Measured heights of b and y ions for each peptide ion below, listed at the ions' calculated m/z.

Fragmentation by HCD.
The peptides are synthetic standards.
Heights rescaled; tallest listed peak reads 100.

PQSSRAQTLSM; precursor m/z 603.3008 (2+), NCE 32
150.058	33	y1
226.119	52	b2
237.090	100	y2
313.151	33	b3
350.174	6	y3
378.193	30	b7++
428.717	76	b8++
447.229	24	y8++
485.259	24	b9++
528.775	24	b10++
556.284	9	b5
755.379	18	b7
856.427	42	b8
893.451	12	y8
969.511	36	b9
980.483	91	y9
1056.543	15	b10
1108.542	42	y10

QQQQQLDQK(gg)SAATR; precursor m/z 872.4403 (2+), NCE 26
175.119	21	y1
257.124	39	b2
276.167	27	y2
347.204	32	y3
385.183	36	b3
418.241	24	y4
505.273	72	y5
513.242	22	b4
616.323	4	y10++
641.300	14	b5
680.352	10	y11++
744.382	38	y12++
747.411	33	y6
754.384	10	b6
808.411	5	y13++
869.411	14	b7
875.469	68	y7
990.496	100	y8
997.470	6	b8
1103.580	70	y9
1231.639	60	y10
1239.608	14	b9
1359.698	44	y11
1487.756	28	y12

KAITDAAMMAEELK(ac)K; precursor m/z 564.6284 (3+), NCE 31
147.113	21	y1
313.223	3	b3
317.218	30	y2
430.302	25	y3
529.298	9	b5
559.345	32	y4
600.335	21	b6
671.372	90	b7
688.388	45	y5
759.425	100	y6
802.413	94	b8
890.465	52	y7
933.453	22	b9
1021.506	11	y8

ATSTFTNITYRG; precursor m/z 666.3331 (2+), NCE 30
173.092	34	b2
260.124	6	b3
362.193	2	y6++
412.717	1	y7++
496.251	40	y4
508.240	7	b5
536.775	5	y9++
580.291	4	y10++
609.288	2	b6
824.426	100	y7
836.415	2	b8
1072.542	39	y9
1159.574	61	y10

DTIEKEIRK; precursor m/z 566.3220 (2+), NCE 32
147.113	9	y1
217.082	30	b2
303.214	6	y2
330.166	9	b3
337.221	9	y5++
401.743	15	y6++
416.298	28	y3
458.285	28	y7++
459.209	6	b4
493.269	18	b8++
508.809	35	y8++
545.341	46	y4
673.436	55	y5
716.346	11	b6
802.478	100	y6
915.562	27	y7

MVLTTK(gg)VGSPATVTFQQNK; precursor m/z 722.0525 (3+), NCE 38
147.113	31	y1
195.111	5	y3++
231.116	100	b2
261.156	36	y2
344.200	21	b3
383.198	10	y6++
389.214	28	y3
445.248	20	b4
517.273	29	y4
664.341	49	y5
765.389	78	y6
864.457	31	y7
965.505	33	y8
1036.542	14	y9
1133.595	32	y10
1220.627	9	y11
1277.648	25	y12
1376.717	14	y13

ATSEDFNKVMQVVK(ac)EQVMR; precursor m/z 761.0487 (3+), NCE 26
173.092	20	b2
175.119	17	y1
306.159	9	y2
405.228	8	y3
466.255	6	y7++
533.286	22	y4
626.287	23	b11++
662.329	49	y5
675.822	7	b12++
758.921	7	y12++
832.435	100	y6
889.476	22	y14++
931.503	93	y7
946.990	36	y15++
992.468	19	b9
1011.511	36	y16++
1030.571	33	y8
1055.027	69	y17++
1123.509	7	b10
1158.630	24	y9
1251.567	19	b11
1289.670	10	y10
1388.739	6	y11
1449.704	7	b13

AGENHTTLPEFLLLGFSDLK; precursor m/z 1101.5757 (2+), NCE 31
147.113	16	y1
258.108	3	b3
260.197	37	y2
372.151	3	b4
375.224	9	y3
462.256	27	y4
509.210	45	b5
525.746	3	b10++
599.280	13	b11++
609.324	17	y5
610.258	42	b6
655.822	22	b12++
666.346	62	y6
711.306	36	b7
779.430	40	y7
797.417	7	b15++
824.390	73	b8
892.514	25	y8
916.004	8	y16++
1005.598	13	y9
1050.485	9	b10
1152.666	10	y10
1197.553	12	b11
1310.638	15	b12
1378.762	100	y12
1423.722	11	b13
1491.846	15	y13
1536.806	4	b14
1592.893	18	y14
1693.941	16	y15

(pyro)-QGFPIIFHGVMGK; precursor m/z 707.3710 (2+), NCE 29
147.113	9	y1
204.134	28	y2
316.129	2	b3
335.175	24	y3
388.200	1	y7++
413.182	37	b4
434.243	4	y4
444.742	7	y8++
491.265	27	y5
501.284	3	y9++
526.266	46	b5
549.810	100	y10++
623.344	8	y11++
628.324	38	y6
639.350	14	b6
775.392	69	y7
786.419	1	b7
888.476	66	y8
923.477	5	b8
980.499	5	b9
1001.560	15	y9
1079.567	11	b10
1098.613	11	y10
1210.608	9	b11
1267.629	3	b12

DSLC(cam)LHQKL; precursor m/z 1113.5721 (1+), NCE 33
203.066	3	b2
260.197	7	y2
316.150	11	b3
388.255	15	y3
476.181	44	b4
525.314	68	y4
589.265	23	b5
638.398	14	y5
726.324	100	b6
798.429	16	y6
854.383	84	b7
911.513	5	y7
982.477	34	b8
998.545	11	y8

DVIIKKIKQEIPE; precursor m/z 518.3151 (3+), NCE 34
148.060	4	y1
215.103	19	b2
245.113	100	y2
328.187	13	b3
441.271	2	b4
598.374	7	b10++
613.379	2	y10++
654.916	19	b11++
669.921	3	y11++

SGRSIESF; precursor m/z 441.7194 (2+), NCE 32
166.086	100	y1
253.118	48	y2
301.162	5	b3
388.194	23	b4
501.278	39	b5
630.321	96	b6
717.353	29	b7